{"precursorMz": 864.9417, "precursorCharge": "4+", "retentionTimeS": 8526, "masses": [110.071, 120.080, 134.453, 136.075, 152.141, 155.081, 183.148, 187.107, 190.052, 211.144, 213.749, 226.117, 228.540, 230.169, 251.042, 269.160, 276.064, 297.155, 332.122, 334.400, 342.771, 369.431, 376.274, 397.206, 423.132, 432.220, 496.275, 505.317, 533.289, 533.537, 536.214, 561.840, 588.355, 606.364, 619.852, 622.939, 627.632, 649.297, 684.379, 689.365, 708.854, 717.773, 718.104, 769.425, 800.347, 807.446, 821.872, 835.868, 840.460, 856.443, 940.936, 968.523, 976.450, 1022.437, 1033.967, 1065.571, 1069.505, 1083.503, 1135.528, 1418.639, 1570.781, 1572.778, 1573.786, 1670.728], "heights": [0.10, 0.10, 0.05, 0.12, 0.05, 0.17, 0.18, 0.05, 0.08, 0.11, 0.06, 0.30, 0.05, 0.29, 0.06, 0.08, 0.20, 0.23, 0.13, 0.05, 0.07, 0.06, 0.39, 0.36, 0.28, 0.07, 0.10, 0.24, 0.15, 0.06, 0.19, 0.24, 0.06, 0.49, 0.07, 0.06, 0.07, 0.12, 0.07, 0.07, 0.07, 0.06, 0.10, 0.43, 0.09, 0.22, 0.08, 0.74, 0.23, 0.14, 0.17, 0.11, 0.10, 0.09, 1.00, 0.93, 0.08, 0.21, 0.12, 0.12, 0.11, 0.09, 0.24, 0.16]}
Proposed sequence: DC(cam)FIIYQGHHGDVGAPIADVILPGAAYTEK(tmt)
Estimated probability: 0.99
PTMs: carbamidomethylation on C2 and a TMT 6/10/11-plex tag on K30
Formula: C154[13C]4H239N38[15N]O46S
Monoisotopic mass: 3455.7387 Da
Precursor error: -0.3 ppm
Intensity explained: 74%
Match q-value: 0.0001
Protein: NADH-ubiquinone oxidoreductase 75 kDa subunit, mitochondrial (NDUFS1, A0ABI7ZB33)
Location: 527-556
Protein's organism: Felis catus
Order not shown by the fragments: D1-C2, Y6-G14, P16-I17, G24-A25
Assignments: 110.071: immonium H; 120.080: immonium F; 136.075: immonium Y; 155.081: int PG; 183.148: int PI-CO; 211.144: int PI; 226.117: int GAP; 230.169: whole tag; 276.064: b2; 297.155: int PGAA; 376.274: y1; 397.206: int PIAD; 423.132: b3; 496.275: int PIADV; 505.317: y2; 533.289: y8++; 536.214: b4; 588.355: y3-H2O; 606.364: y3; 627.632: b17+++; 649.297: b5; 769.425: y4; 800.347: b14++; 835.868: b15++; 840.460: y5; 940.936: b17++; 968.523: y7; 976.450: b18++; 1033.967: b19++; 1065.571: y8; 1083.503: b20++; 1670.728: b15

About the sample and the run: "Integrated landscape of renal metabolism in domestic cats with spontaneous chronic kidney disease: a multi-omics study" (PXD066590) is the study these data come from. Origin (species): Felis catus. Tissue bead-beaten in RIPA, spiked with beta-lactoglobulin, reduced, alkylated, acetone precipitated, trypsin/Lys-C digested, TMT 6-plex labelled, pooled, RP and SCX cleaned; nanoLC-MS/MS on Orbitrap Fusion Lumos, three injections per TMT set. Recorded for this sample: material: kidney cortex. Proteins were digested with trypsin. MS instrument: Orbitrap Fusion Lumos.